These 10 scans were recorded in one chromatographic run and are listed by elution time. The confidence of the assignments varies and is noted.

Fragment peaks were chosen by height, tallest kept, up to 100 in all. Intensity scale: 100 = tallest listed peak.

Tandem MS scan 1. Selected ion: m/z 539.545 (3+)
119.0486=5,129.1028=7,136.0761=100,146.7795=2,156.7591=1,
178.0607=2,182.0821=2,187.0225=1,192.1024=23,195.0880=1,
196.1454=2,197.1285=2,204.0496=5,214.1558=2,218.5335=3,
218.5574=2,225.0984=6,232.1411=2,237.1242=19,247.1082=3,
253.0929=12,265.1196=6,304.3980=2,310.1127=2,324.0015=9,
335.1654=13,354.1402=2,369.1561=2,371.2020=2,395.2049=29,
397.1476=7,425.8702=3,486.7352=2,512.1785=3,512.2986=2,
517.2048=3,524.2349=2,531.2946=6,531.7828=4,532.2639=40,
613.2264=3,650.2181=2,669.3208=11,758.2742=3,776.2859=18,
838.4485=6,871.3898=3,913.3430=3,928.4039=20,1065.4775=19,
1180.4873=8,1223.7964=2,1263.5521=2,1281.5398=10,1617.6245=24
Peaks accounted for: none
Leading candidate: no peptide assigned

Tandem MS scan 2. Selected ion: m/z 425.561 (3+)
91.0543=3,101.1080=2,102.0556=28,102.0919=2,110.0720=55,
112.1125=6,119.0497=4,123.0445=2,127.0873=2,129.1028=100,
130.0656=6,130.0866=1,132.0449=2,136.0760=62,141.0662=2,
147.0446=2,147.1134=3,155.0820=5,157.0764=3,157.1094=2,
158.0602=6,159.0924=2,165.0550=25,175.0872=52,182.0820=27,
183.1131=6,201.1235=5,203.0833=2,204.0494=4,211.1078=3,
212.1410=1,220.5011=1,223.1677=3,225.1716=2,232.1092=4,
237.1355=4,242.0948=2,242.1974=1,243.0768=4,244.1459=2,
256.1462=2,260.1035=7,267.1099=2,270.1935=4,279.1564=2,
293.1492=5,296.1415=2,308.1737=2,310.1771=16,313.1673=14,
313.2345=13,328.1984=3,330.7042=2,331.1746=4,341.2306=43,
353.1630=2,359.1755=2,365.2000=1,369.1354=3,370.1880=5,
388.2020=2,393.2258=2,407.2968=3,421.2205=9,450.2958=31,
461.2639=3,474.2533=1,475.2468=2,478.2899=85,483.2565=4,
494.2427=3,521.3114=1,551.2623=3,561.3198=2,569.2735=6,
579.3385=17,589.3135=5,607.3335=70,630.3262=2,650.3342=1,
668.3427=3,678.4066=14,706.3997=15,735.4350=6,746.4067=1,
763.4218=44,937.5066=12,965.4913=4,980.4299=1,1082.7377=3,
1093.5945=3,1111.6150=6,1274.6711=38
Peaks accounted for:
  182.08 y1 +Y
  310.18 y2 +K
  313.17 y5^2 +IMA
  267.11 b2 +EH
  494.24 b4 +NI
  650.33 b5 +R
  763.42 b6 +I
  965.49 b8 +MA
  483.26 b8^2
  1093.59 b9 +K
  293.15 y2-NH3
  746.41 b6-NH3
  474.25 b8-H2O^2
  102.06 a1
  353.16 a3
  937.51 a8
  1274.67 precursor
  101.11 imm(K)
  110.07 imm(H)
  136.08 imm(Y)
Leading candidate: EHNIRIMAKY
Probability correct: 75%

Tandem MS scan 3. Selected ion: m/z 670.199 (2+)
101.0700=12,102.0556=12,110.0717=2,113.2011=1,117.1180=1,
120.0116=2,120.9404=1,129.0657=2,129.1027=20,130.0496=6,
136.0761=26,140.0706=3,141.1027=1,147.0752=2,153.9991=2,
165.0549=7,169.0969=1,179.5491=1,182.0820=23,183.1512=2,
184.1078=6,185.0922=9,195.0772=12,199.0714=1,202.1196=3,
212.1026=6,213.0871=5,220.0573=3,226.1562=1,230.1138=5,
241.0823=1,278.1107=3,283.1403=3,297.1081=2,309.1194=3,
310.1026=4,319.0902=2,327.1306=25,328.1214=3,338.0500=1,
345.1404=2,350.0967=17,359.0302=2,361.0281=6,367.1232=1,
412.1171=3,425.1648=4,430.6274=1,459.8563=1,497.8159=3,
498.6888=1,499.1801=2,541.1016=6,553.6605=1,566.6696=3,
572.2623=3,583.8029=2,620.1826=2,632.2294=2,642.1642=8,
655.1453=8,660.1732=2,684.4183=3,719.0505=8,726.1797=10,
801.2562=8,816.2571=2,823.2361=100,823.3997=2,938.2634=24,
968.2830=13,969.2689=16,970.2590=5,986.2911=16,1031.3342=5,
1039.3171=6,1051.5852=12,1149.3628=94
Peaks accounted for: none
Leading candidate: no peptide assigned

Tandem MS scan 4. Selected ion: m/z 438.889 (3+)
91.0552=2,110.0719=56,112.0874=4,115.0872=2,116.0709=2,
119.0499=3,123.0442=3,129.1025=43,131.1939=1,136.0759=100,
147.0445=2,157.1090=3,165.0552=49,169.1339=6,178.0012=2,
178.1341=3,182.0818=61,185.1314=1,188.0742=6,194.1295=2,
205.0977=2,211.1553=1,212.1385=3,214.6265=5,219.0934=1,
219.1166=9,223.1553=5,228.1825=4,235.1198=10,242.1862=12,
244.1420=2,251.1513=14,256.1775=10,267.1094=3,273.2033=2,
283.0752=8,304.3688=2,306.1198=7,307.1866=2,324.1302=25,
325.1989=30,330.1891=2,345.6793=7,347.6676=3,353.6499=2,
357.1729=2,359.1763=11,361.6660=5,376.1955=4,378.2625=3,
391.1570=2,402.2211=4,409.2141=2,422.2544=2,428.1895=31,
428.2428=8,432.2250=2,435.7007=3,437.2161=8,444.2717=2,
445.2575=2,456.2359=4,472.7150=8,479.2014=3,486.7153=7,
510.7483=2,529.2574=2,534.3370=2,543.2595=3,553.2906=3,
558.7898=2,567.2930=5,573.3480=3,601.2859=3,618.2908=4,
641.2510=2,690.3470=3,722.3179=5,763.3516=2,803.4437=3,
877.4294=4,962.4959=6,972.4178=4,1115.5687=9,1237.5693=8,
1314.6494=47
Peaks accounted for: none
Leading candidate: none found

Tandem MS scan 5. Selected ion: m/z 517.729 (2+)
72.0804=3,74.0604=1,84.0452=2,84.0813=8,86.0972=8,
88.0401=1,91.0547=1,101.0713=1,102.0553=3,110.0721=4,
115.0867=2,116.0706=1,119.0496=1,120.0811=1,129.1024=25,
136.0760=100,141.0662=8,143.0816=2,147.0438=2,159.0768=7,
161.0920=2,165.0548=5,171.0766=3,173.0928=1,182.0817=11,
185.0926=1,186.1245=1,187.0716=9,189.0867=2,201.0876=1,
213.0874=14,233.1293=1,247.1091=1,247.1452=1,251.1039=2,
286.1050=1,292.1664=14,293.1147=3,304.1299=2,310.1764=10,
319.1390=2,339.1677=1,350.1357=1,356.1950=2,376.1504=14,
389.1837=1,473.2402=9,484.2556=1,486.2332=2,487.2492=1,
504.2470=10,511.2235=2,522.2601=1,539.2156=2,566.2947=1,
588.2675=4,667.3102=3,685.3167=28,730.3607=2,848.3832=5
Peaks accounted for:
  182.08 y1 +Y
  310.18 y2 +K
  473.24 y3 +Y
  588.27 y4 +D
  685.32 y5 +P
  848.38 y6 +Y
  187.07 b2 +AD
  350.14 b3 +Y
  292.17 y2-H2O
  667.31 y5-H2O
  159.08 a2
  185.09 internal PD-CO
  213.09 internal PD
  376.15 internal DYP
  504.25 internal PDYK
  539.22 internal YPDY
  84.08 imm(K-NH3)
  88.04 imm(D)
  136.08 imm(Y)
Leading candidate: ADYPDYKY
Probability correct: 95%

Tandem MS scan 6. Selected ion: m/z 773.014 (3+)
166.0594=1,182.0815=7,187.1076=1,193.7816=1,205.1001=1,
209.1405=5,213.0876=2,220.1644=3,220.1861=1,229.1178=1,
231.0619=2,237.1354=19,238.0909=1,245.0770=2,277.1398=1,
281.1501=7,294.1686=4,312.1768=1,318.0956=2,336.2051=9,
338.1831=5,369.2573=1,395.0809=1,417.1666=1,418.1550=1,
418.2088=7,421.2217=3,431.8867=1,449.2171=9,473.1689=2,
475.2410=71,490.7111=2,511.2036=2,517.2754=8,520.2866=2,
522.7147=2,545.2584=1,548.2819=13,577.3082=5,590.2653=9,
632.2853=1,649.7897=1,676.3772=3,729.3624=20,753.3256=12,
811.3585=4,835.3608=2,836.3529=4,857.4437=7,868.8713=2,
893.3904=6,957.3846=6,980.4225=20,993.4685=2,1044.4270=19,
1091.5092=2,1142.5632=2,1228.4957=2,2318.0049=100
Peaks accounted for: none
Leading candidate: no confident match

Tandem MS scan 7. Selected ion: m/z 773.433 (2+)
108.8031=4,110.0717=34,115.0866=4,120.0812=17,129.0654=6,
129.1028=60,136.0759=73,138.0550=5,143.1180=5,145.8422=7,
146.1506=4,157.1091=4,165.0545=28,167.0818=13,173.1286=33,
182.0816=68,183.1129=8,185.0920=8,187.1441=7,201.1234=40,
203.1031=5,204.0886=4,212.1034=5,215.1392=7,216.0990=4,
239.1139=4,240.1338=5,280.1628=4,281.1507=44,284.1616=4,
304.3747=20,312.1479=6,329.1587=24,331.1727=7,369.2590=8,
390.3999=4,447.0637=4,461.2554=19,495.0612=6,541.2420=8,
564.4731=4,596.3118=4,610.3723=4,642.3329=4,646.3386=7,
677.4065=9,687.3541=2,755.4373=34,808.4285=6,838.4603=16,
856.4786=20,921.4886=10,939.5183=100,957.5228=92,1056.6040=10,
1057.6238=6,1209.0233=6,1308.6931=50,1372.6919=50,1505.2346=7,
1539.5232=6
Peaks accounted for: none
Leading candidate: not identified

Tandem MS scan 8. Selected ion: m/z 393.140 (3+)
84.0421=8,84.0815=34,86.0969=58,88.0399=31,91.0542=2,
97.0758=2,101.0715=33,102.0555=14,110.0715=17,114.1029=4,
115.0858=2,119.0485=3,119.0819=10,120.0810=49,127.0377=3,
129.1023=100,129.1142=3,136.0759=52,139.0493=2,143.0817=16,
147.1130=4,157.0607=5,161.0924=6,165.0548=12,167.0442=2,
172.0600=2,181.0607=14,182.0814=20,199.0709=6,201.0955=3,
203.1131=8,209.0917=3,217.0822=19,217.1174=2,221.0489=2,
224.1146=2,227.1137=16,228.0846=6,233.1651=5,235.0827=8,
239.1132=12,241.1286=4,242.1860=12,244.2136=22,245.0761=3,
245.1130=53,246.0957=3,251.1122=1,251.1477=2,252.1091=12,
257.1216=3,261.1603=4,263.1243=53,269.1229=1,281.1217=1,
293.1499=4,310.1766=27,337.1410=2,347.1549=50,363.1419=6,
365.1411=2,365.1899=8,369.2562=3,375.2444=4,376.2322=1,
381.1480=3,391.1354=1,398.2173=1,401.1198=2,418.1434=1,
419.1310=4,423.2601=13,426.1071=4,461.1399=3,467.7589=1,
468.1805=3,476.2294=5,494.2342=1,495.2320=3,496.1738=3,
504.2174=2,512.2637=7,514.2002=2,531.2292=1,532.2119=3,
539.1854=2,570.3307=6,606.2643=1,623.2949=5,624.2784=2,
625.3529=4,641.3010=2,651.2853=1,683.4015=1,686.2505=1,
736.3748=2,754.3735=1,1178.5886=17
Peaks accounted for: none
Leading candidate: no confident match

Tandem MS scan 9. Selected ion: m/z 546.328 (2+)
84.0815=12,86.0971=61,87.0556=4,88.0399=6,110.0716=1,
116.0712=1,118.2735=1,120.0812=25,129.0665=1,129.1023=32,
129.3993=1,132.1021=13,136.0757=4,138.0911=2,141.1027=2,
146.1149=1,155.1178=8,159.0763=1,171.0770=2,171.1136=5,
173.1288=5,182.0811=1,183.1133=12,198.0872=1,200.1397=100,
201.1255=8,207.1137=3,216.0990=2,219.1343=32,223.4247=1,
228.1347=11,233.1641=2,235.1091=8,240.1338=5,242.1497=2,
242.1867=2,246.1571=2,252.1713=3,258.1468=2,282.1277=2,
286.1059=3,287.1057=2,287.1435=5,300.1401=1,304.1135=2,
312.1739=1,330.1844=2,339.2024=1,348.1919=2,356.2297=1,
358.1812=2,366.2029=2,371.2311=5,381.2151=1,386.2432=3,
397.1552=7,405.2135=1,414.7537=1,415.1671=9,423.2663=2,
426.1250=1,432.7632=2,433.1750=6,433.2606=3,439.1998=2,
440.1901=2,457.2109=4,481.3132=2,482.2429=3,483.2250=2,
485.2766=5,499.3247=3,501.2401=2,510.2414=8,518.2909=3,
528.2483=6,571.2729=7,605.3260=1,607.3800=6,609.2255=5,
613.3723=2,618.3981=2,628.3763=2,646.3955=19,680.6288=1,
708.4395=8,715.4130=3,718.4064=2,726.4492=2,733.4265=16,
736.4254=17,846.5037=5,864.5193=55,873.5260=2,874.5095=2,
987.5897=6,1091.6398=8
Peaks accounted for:
  132.10 y1 +L
  219.13 y2 +S
  366.20 y3 +F
  607.38 y5 +KL
  736.43 y6 +E
  864.52 y7 +K
  432.76 y7^2
  228.13 b2 +NI
  356.23 b3 +K
  485.28 b4 +E
  613.37 b5 +K
  726.45 b6 +L
  873.53 b7 +F
  201.13 y2-H2O
  348.19 y3-H2O
  846.50 y7-H2O
  339.20 b3-NH3
  708.44 b6-H2O
  87.06 a1
  200.14 a2
  207.11 internal FS-CO
  235.11 internal FS
  240.13 internal KE-H2O
  242.19 internal IK
  258.15 internal KE
  371.23 internal IKE
  386.24 internal KEK
  499.32 internal IKEK
  84.08 imm(K-NH3)
  86.10 imm(L/I)
  120.08 imm(F)
Leading candidate: NIKEKLFSL
Probability correct: 95%

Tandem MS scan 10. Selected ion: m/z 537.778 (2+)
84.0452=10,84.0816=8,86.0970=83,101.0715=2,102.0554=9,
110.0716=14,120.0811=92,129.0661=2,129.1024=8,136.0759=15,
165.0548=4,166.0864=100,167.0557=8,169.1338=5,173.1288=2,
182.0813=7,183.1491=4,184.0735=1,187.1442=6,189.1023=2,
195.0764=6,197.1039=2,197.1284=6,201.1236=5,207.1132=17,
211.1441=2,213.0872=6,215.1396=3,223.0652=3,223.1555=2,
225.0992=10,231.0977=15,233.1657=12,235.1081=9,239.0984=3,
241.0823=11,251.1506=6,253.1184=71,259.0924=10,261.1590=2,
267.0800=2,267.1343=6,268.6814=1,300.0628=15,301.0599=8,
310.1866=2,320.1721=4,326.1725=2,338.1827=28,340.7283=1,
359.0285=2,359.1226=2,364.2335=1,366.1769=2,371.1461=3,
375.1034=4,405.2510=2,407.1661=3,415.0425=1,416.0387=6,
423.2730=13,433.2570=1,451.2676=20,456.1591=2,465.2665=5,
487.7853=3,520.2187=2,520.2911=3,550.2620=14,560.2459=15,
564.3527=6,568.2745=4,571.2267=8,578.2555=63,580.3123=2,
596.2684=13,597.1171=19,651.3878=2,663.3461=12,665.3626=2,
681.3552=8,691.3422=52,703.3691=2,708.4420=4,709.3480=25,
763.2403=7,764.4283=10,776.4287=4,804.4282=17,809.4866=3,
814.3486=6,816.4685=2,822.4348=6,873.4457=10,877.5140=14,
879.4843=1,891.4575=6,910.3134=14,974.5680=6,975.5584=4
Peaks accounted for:
  166.09 y1 +F
  253.12 y2 +S
  816.47 y7
  259.09 b2 +EE
  596.27 b5 +ISH
  709.35 b6 +L
  822.43 b7 +I
  235.11 y2-H2O
  241.08 b2-H2O
  578.26 b5-H2O
  691.34 b6-H2O
  804.43 b7-H2O
  891.46 b8-H2O
  102.06 a1
  231.10 a2
  568.27 a5
  681.36 a6
  173.13 internal IS-CO
  197.10 internal SH-CO
  201.12 internal IS
  223.16 internal HL-CO
  225.10 internal SH
  251.15 internal HL
  320.17 internal ISH-H2O
  338.18 internal ISH
  364.23 internal HLI
  451.27 internal ISHL
  84.05 imm(E-H2O)
  86.10 imm(L/I)
  110.07 imm(H)
  120.08 imm(F)
Leading candidate: EEISHLISF
Probability correct: 95%

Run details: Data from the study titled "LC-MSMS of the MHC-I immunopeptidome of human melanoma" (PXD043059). The origin of the sample is Homo sapiens. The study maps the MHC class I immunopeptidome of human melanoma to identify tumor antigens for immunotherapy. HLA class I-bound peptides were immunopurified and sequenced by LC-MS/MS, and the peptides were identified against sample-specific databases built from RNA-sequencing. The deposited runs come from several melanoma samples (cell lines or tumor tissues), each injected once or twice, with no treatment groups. Sample details: extract: MHC class I immunoprecipitated peptides. These are peptides measured without any protease digest. Mass spectrometer: orbitrap.